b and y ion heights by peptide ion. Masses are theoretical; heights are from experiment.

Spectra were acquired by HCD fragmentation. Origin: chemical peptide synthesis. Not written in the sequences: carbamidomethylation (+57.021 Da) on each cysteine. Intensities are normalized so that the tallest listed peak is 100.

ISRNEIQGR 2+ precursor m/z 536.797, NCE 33
picco 175.119 int. 67 [y(1)+]
picco 201.123 int. 23 [b(2)+]
picco 232.140 int. 22 [y(2)+]
picco 357.224 int. 26 [b(3)+]
picco 360.199 int. 25 [y(3)+]
picco 421.230 int. 8 [b(7)++]
picco 436.738 int. 26 [y(7)++]
picco 471.267 int. 12 [b(4)+]
picco 473.283 int. 86 [y(4)+]
picco 480.254 int. 41 [y(8)++]
picco 600.310 int. 99 [b(5)+]
picco 602.326 int. 33 [y(5)+]
picco 713.394 int. 62 [b(6)+]
picco 716.369 int. 100 [y(6)+]
picco 841.453 int. 60 [b(7)+]
picco 898.474 int. 49 [b(8)+]

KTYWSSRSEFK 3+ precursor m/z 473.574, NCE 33
picco 147.113 int. 56 [y(1)+]
picco 230.150 int. 6 [b(2)+]
picco 294.181 int. 58 [y(2)+]
picco 420.714 int. 10 [y(7)++]
picco 498.749 int. 2 [b(8)++]
picco 510.256 int. 8 [y(4)+]
picco 513.754 int. 54 [y(8)++]
picco 563.270 int. 12 [b(9)++]
picco 595.285 int. 42 [y(9)++]
picco 636.804 int. 10 [b(10)++]
picco 645.809 int. 44 [y(10)++]
picco 753.389 int. 17 [y(6)+]
picco 840.421 int. 100 [y(7)+]
picco 1026.500 int. 81 [y(8)+]
picco 1125.532 int. 4 [b(9)+]
picco 1189.564 int. 4 [y(9)+]

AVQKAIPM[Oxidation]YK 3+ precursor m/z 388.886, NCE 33
picco 147.113 int. 38 [y(1)+]
picco 171.113 int. 21 [b(2)+]
picco 249.655 int. 2 [b(5)++]
picco 277.636 int. 14 [y(4)++]
picco 299.171 int. 14 [b(3)+]
picco 310.176 int. 37 [y(2)+]
picco 427.266 int. 14 [b(4)+]
picco 433.744 int. 2 [y(7)++]
picco 457.212 int. 19 [y(3)+]
picco 498.303 int. 43 [b(5)+]
picco 554.264 int. 100 [y(4)+]
picco 611.388 int. 2 [b(6)+]
picco 667.348 int. 6 [y(5)+]
picco 738.385 int. 7 [y(6)+]
picco 866.480 int. 3 [y(7)+]

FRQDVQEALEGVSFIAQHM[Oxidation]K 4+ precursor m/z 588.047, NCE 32
picco 147.113 int. 6 [y(1)+]
picco 274.135 int. 22 [b(4)++]
picco 294.148 int. 15 [y(2)+]
picco 304.177 int. 7 [b(2)+]
picco 315.655 int. 1 [y(5)++]
picco 323.669 int. 8 [b(5)++]
picco 372.197 int. 4 [y(6)++]
picco 387.698 int. 13 [b(6)++]
picco 431.207 int. 22 [y(3)+]
picco 432.235 int. 7 [b(3)+]
picco 445.731 int. 6 [y(7)++]
picco 452.220 int. 18 [b(7)++]
picco 459.239 int. 3 [y(12)+++]
picco 487.738 int. 11 [b(8)++]
picco 489.247 int. 18 [y(8)++]
picco 538.781 int. 7 [y(9)++]
picco 544.280 int. 1 [b(9)++]
picco 547.262 int. 100 [b(4)+]
picco 559.266 int. 10 [y(4)+]
picco 567.292 int. 43 [y(10)++]
picco 630.303 int. 43 [y(5)+]
picco 631.814 int. 41 [y(11)++]
picco 646.331 int. 72 [b(5)+]
picco 688.356 int. 30 [y(12)++]
picco 723.874 int. 19 [y(13)++]
picco 730.362 int. 1 [b(13)++]
picco 743.387 int. 22 [y(6)+]
picco 774.389 int. 31 [b(6)+]
picco 788.395 int. 15 [y(14)++]
picco 852.425 int. 2 [y(15)++]
picco 890.455 int. 15 [y(7)+]
picco 903.432 int. 20 [b(7)+]
picco 959.472 int. 2 [y(17)++]
picco 974.469 int. 20 [b(8)+]
picco 977.487 int. 37 [y(8)+]
picco 1076.556 int. 4 [y(9)+]
picco 1087.553 int. 2 [b(9)+]
picco 1133.577 int. 12 [y(10)+]
picco 1262.620 int. 4 [y(11)+]

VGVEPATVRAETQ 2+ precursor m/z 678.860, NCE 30
picco 147.076 int. 32 [y(1)+]
picco 157.097 int. 11 [b(2)+]
picco 248.124 int. 8 [y(2)+]
picco 256.166 int. 22 [b(3)+]
picco 385.208 int. 18 [b(4)+]
picco 486.759 int. 27 [y(9)++]
picco 604.305 int. 4 [y(5)+]
picco 703.373 int. 6 [y(6)+]
picco 804.421 int. 9 [y(7)+]
picco 875.458 int. 8 [y(8)+]
picco 972.511 int. 100 [y(9)+]
picco 1101.553 int. 12 [y(10)+]
picco 1109.595 int. 4 [b(11)+]
picco 1210.643 int. 5 [b(12)+]
picco 1257.643 int. 4 [y(12)+]

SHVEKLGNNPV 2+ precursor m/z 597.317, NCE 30
picco 215.139 int. 100 [y(2)+]
picco 225.098 int. 75 [b(2)+]
picco 324.167 int. 24 [b(3)+]
picco 329.182 int. 5 [y(3)+]
picco 433.230 int. 7 [b(8)++]
picco 453.209 int. 11 [b(4)+]
picco 538.778 int. 9 [b(10)++]
picco 553.801 int. 8 [y(10)++]
picco 581.304 int. 5 [b(5)+]
picco 694.388 int. 7 [b(6)+]
picco 865.453 int. 4 [b(8)+]
picco 870.468 int. 21 [y(8)+]
picco 969.536 int. 28 [y(9)+]
picco 979.496 int. 18 [b(9)+]